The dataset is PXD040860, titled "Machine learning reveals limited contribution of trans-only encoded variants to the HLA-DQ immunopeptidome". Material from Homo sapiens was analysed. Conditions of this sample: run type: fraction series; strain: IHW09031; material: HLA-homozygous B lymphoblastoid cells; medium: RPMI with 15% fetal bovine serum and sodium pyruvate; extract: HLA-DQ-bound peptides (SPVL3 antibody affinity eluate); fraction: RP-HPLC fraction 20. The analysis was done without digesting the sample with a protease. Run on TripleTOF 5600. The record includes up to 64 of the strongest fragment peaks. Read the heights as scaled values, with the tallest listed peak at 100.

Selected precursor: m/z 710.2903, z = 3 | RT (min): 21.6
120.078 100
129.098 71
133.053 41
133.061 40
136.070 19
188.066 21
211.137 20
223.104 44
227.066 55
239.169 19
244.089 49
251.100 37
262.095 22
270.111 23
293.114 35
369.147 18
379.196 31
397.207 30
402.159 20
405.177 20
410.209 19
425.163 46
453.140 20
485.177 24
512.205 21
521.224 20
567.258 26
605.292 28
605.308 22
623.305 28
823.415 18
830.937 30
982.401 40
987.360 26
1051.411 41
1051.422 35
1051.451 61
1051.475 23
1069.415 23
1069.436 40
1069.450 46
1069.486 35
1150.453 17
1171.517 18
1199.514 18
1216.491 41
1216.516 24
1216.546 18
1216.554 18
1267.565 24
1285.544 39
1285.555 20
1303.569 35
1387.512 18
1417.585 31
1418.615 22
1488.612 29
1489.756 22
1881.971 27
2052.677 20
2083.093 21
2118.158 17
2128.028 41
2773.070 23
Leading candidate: EPLGPEDEDSFSNAESYEN
Estimated confidence: 99%
Mods: none
Formula: C89H125N21O40
Theoretical neutral mass: 2127.8393 Da
Share of listed intensity explained: 37%
Cleavages seen: 12 of 18
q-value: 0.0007
Protein: B-lymphocyte antigen CD19 (CD19, P15391)
Precursor neutral mass: 2127.849 Da
Ions assigned: imm. F = 120.08 | y2-H2O = 244.09 | y3 = 425.16 | b11 = 1216.49 | b10 = 1069.44 | b9 = 982.40 | y1 = 133.06 | b12-H2O = 1285.54 | b10-H2O = 1051.42 | b12 = 1303.57 | b4-H2O = 379.20 | b13 = 1417.59 | b4 = 397.21 | b14 = 1488.61 | b6 = 623.31 | b6-H2O = 605.29 | y2 = 262.10 | y4 = 512.21 | int. SNAE = 402.16